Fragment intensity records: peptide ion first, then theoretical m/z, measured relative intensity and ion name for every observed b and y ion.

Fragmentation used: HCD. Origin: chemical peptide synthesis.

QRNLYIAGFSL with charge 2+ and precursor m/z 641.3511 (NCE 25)
- 132.1019	0.10 (y1)
- 219.1339	1.00 (y2)
- 285.1670	0.02 (b2)
- 338.1823	0.02 (b5++)
- 366.2024	0.12 (y3)
- 394.7243	0.05 (b6++)
- 399.2099	0.02 (b3)
- 423.2238	0.11 (y4)
- 430.2429	0.11 (b7++)
- 458.7536	0.34 (b8++)
- 494.2609	0.26 (y5)
- 512.2939	0.11 (b4)
- 532.2878	0.25 (b9++)
- 575.8038	0.36 (b10++)
- 607.3450	0.10 (y6)
- 675.3573	0.28 (b5)
- 770.4083	0.04 (y7)
- 788.4413	0.72 (b6)
- 859.4785	0.60 (b7)
- 916.4999	0.87 (b8)
- 1063.5684	0.80 (b9)
- 1150.6003	0.09 (b10)

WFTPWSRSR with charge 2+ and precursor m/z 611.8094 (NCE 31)
- 175.1190	0.56 (y1)
- 262.1510	0.08 (y2)
- 334.1550	0.63 (b2)
- 394.7117	1.00 (y6++)
- 435.2027	0.39 (b3)
- 445.2356	0.75 (y7++)
- 518.7698	0.33 (y8++)
- 691.3634	0.07 (y5)
- 788.4162	0.94 (y6)
- 889.4639	0.43 (y7)
- 1036.5323	0.08 (y8)
- 1048.4999	0.08 (b8)

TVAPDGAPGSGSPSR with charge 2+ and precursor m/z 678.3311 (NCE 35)
- 175.1190	0.04 (y1)
- 201.1234	0.36 (b2)
- 272.1605	0.06 (b3)
- 359.2037	0.03 (y3)
- 372.6854	0.10 (y8++)
- 446.2358	0.02 (y4)
- 503.2572	0.03 (y5)
- 542.7545	0.29 (y12++)
- 578.2731	0.10 (y13++)
- 590.2892	0.05 (y6)
- 647.3107	0.05 (y7)
- 744.3635	1.00 (y8)
- 815.4006	0.05 (y9)
- 872.4221	0.22 (y10)
- 987.4490	0.13 (y11)
- 1084.5018	0.33 (y12)
- 1155.5389	0.10 (y13)

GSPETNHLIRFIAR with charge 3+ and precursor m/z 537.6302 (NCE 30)
- 145.0608	0.12 (b2)
- 175.1190	0.07 (y1)
- 388.2505	0.03 (y6++)
- 444.7925	0.05 (y7++)
- 506.3085	0.01 (y4)
- 513.3220	0.07 (y8++)
- 570.3434	0.10 (y9++)
- 620.8673	0.82 (y10++)
- 685.3886	0.69 (y11++)
- 733.9150	1.00 (y12++)

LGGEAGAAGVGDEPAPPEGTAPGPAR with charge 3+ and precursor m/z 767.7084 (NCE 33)
- 171.1128	0.02 (b2)
- 175.1190	0.10 (y1)
- 228.1343	0.04 (b3)
- 249.1452	0.03 (y5++)
- 343.2088	0.01 (y3)
- 357.1768	0.03 (b4)
- 400.2303	0.02 (y4)
- 428.2140	0.03 (b5)
- 428.2196	0.03 (y9++)
- 476.7460	0.17 (y10++)
- 497.2831	0.20 (y5)
- 525.2723	1.00 (y11++)
- 556.2725	0.03 (b7)
- 568.3202	0.09 (y6)
- 627.3097	0.05 (b8)
- 669.3679	0.02 (y7)
- 684.3311	0.05 (b9)
- 726.3893	0.11 (y8)
- 783.3995	0.05 (b10)
- 855.4319	0.08 (y9)
- 937.4556	0.01 (y21++)
- 952.4847	0.21 (y10)
- 955.4479	0.03 (b12)
- 1049.5375	0.19 (y11)
- 1084.4906	0.05 (b13)
- 1217.6273	0.02 (y13)
- 1252.5804	0.02 (b15)

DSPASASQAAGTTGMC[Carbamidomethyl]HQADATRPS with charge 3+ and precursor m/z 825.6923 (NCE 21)
- 203.0663	0.08 (b2)
- 203.1026	0.03 (y2)
- 300.1190	0.07 (b3)
- 371.1561	0.30 (b4)
- 458.1881	0.13 (b5)
- 491.7387	0.03 (y9++)
- 529.2253	0.17 (b6)
- 531.2885	0.04 (y5)
- 616.2573	0.11 (b7)
- 637.2742	0.07 (y11++)
- 665.7850	0.10 (y12++)
- 716.3088	0.11 (y13++)
- 744.3159	0.11 (b8)
- 766.8326	0.10 (y14++)
- 795.3434	0.57 (y15++)
- 815.3530	0.22 (b9)
- 830.8619	0.64 (y16++)
- 866.3805	0.60 (y17++)
- 886.3901	0.12 (b10)
- 930.4098	0.28 (y18++)
- 973.9258	1.00 (y19++)
- 1009.4443	0.54 (y20++)
- 1044.4592	0.07 (b12)
- 1052.9603	0.69 (y21++)
- 1088.4789	0.20 (y22++)
- 1137.0054	0.15 (y23++)